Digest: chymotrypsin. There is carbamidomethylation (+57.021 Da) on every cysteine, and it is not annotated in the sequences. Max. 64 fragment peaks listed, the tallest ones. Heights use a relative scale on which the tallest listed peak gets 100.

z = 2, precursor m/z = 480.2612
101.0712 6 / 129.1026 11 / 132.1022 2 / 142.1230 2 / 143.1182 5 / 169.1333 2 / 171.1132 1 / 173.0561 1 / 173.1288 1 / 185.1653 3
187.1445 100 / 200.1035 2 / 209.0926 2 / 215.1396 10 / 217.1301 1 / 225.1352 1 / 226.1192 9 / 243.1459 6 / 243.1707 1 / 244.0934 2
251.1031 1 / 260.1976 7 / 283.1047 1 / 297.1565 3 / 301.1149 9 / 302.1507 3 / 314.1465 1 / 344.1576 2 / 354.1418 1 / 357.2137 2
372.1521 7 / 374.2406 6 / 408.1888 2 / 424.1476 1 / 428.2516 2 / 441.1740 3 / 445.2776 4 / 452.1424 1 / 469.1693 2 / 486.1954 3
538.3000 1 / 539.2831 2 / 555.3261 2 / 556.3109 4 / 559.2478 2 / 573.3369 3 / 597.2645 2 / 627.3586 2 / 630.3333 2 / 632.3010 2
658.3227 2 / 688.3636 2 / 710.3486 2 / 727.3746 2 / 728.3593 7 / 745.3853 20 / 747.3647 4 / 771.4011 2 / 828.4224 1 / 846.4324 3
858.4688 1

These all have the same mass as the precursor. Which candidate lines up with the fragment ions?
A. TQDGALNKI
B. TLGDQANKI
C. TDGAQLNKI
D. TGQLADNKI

Best fit: B
Ion types: b and y; matched: 5 for A, 10 for B, 5 for C and 5 for D.

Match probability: 0.99
Explained peaks: 101.0712 immonium Q; 132.1022 y1; 143.1182 LG-CO internal; 171.1132 LG internal; 173.0561 GD internal; 187.1445 a2; 200.1035 QA internal; 215.1396 b2; 243.1459 NK internal; 243.1707 y2-NH3; 244.0934 DQ internal; 260.1976 y2; 301.1149 GDQ internal; 314.1465 QAN internal; 357.2137 y3-NH3; 372.1521 GDQA internal; 374.2406 y3; 428.2516 y4-NH3; 445.2776 y4; 556.3109 y5-NH3; 573.3369 y5; 688.3636 y6; 727.3746 y7-H2O; 728.3593 y7-NH3; 745.3853 y7; 828.4224 b8; 858.4688 y8